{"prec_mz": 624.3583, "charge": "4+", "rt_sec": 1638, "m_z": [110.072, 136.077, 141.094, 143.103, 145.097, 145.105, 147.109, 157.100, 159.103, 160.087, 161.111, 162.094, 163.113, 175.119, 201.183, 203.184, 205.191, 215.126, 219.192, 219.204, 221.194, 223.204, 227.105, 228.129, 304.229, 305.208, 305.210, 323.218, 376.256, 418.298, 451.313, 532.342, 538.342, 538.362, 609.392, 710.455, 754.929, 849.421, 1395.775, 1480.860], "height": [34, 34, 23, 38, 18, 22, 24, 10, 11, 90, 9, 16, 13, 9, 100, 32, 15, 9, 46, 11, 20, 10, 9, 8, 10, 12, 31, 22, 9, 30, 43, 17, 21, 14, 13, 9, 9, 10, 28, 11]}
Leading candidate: (itraq8)-INSDDK(itraq8)NLYLTASK(itraq8) [very high, 99%]
Elemental formula: C89[13C]21H184N27[15N]3O34; Calculated mass: 2493.4207 Da; Intensity explained: 23%; Bonds covered: 8 of 13; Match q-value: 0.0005; Order not shown by the fragments: S3-D5, K6-N7, Y9-T11
Matched peaks:
- 451.313: y1
- 136.077: Y immonium
- 418.298: b1
- 1395.775: b7
- 538.342: y2
- 532.342: b2
- 609.392: y3
- 849.421: b5
- 754.929: b8^2

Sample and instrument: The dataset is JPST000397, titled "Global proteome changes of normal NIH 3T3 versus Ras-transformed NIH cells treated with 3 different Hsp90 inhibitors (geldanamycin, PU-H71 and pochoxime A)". Sample species: Mus musculus. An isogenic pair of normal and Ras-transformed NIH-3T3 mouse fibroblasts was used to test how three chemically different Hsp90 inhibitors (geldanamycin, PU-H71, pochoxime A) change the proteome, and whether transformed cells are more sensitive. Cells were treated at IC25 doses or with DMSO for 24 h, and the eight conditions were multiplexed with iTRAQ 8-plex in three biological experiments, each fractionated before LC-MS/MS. Proteolysis: trypsin. Spectra from TripleTOF 5600.